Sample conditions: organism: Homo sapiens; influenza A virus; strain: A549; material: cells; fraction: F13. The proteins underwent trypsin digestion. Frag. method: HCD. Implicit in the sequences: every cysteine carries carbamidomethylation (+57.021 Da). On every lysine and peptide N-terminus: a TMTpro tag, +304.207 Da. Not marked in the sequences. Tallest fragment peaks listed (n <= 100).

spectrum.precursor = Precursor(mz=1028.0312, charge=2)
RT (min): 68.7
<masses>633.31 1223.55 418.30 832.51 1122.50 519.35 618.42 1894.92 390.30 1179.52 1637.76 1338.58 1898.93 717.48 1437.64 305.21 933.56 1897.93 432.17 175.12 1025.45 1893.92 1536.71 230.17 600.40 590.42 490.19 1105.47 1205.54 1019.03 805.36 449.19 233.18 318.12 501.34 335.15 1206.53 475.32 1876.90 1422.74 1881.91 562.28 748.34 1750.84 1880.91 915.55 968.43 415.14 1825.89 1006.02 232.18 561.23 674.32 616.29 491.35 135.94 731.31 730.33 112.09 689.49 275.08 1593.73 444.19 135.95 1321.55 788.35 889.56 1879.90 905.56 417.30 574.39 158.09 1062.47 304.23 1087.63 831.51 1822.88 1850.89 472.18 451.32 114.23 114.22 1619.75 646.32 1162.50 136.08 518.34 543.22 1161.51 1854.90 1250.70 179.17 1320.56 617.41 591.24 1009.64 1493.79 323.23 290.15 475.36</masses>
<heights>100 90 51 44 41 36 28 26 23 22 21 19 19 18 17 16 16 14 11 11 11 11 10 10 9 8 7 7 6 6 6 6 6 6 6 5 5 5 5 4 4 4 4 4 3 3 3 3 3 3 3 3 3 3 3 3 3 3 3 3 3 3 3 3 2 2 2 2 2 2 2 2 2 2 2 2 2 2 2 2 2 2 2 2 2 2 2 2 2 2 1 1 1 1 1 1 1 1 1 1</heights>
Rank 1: LTVVDTPGYGDAINCR
Conf.: high, 99%
Modifications: only the fixed ones
Elemental formula: C82[13C]7H144N22[15N]2O29S
Mass error: +2.5 ppm
Bonds covered: 15 of 15
Protein: Septin-2 (SEPTIN2, Q15019)
Residues: 97-112
Organism: Homo sapiens
Neutral mass: 2054.048 Da
Stretches of unproven order: none
Ion assignments:
y(1) 175.12
y(2) 335.15
y(3) 449.19
y(4) 562.28
y(5) 633.31
y(6) 748.34
y(7) 805.36
y(8) 968.43
y(9) 1025.45
y(10) 1122.50
y(11) 1223.55
y(12) 1338.58
y(13) 1437.64
y(14) 1536.71
y(15) 1637.76
b(1) 418.30
b(2) 519.35
b(3) 618.42
b(4) 717.48
b(5) 832.51
b(6) 933.56
b(8) 1087.63
b(9) 1250.70
b(11) 1422.74
b(12) 1493.79
y(1)-NH3 158.09
y(2)-NH3 318.12
y(3)-NH3 432.17
y(5)-NH3 616.29
y(6)-H2O 730.33
y(6)-NH3 731.31
y(10)-NH3 1105.47
y(11)-H2O 1205.54
y(11)-NH3 1206.53
y(12)-H2O 1320.56
y(12)-NH3 1321.55
y(15)-H2O 1619.75
b(2)-H2O 501.34
b(3)-H2O 600.40
b(6)-H2O 915.55
a(1) 390.30
a(2) 491.35
a(3) 590.42
a(4) 689.49
a(6) 905.56
precursor-H2O++ 1019.03
NC internal 275.08
PGYGD internal 490.19
PGYGDA internal 561.23
imm(R-NH3) 112.09
imm(Y) 136.08
intact tag 305.21